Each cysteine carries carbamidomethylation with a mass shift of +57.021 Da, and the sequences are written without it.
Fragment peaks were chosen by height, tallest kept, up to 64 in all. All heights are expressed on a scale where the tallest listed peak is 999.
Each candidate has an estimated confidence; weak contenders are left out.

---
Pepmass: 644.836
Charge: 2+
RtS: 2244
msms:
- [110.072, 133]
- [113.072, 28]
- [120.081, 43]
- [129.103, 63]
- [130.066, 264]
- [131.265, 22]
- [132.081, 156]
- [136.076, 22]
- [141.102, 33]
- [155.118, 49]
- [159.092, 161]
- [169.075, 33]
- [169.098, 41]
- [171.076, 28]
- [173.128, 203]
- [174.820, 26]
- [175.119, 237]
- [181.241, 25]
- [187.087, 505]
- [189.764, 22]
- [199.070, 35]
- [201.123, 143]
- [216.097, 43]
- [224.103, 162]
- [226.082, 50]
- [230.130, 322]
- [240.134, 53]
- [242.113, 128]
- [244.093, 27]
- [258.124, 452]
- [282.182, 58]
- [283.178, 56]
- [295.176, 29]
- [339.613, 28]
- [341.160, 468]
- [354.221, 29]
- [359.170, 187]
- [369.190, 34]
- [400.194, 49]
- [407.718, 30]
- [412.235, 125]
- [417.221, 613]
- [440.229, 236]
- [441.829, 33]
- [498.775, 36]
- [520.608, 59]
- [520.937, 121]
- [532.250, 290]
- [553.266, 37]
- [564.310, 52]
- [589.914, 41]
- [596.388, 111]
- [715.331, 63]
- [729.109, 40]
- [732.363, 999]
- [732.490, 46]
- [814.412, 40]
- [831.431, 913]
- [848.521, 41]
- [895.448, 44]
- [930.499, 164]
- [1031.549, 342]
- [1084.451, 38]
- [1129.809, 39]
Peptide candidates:
1. AWTVVSLDNQR, probability 99%
Elemental formula: C56H89N17O18 | Explained intensity: 65% | Bonds covered: 7 of 10 | Taxon: Homo sapiens | Stretches of unproven order: A1-W2, S6-L7, N9-Q10
Annotation: 732.363: y6 | 831.431: y7 | 417.221: y3 | 341.160: b3-H2O | 258.124: b2 | 1031.549: y9 | 230.130: a2 | 532.250: y4 | 175.119: y1 | 440.229: b4-H2O | 173.128: internal-TV-CO | 359.170: b3 | 930.499: y8 | 159.092: immonium W | 201.123: internal-TV | 715.331: y6-NH3 | 400.194: y3-NH3 | 814.412: y7-NH3

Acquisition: This one is from Homo sapiens. The method of fragmentation was HCD.